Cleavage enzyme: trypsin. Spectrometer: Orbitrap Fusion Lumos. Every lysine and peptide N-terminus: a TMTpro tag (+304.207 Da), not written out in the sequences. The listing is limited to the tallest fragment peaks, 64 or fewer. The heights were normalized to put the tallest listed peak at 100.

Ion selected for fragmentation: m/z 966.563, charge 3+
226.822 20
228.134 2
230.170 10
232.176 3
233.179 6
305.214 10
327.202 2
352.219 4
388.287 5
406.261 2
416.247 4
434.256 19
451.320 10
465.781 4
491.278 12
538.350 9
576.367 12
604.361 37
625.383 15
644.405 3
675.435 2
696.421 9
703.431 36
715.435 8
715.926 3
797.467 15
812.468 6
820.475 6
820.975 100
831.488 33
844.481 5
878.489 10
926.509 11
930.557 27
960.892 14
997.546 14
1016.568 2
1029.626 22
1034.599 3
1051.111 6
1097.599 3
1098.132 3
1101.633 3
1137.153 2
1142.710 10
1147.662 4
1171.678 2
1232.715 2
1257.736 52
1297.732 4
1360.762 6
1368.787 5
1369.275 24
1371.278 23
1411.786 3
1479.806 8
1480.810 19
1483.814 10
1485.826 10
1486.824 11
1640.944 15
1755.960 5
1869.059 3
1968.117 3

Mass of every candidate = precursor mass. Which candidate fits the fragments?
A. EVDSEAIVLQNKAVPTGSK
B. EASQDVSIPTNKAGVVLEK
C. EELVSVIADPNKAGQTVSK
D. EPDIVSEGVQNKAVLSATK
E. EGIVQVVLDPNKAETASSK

Selected: E, EGIVQVVLDPNKAETASSK. b and y ions matched to peaks: 6 for A, 3 for B, 5 for C, 3 for D and 29 for E.

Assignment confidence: confident
Identified fragments: 451.320 = y1 +K; 538.350 = y2 +S; 625.383 = y3 +S; 696.421 = y4 +A; 797.467 = y5 +T; 926.509 = y6 +E; 997.546 = y7 +A; 715.435 = y8(2+) +K; 1640.944 = y10 +PN; 820.975 = y10(2+); 1755.960 = y11 +D; 878.489 = y11(2+); 1869.059 = y12 +L; 1968.117 = y13 +V; 1098.132 = y15(2+) +QV; 1147.662 = y16(2+) +V; 1232.715 = y18(2+) +GI; 434.256 = b1 +E; 491.278 = b2 +G; 604.361 = b3 +I; 703.431 = b4 +V; 831.488 = b5 +Q; 930.557 = b6 +V; 1029.626 = b7 +V; 1142.710 = b8 +L; 1257.736 = b9 +D; 1051.111 = b14(2+); 1101.633 = b15(2+) +T; 1137.153 = b16(2+) +A; 812.468 = y10-NH3(2+); 406.261 = a1; 576.367 = a3; 675.435 = a4; 960.892 = precursor-NH3(3+); 228.134 = int(VQ); 327.202 = int(VQV); 644.405 = int(PNK); 844.481 = int(PNKAE); 305.214 = intact tag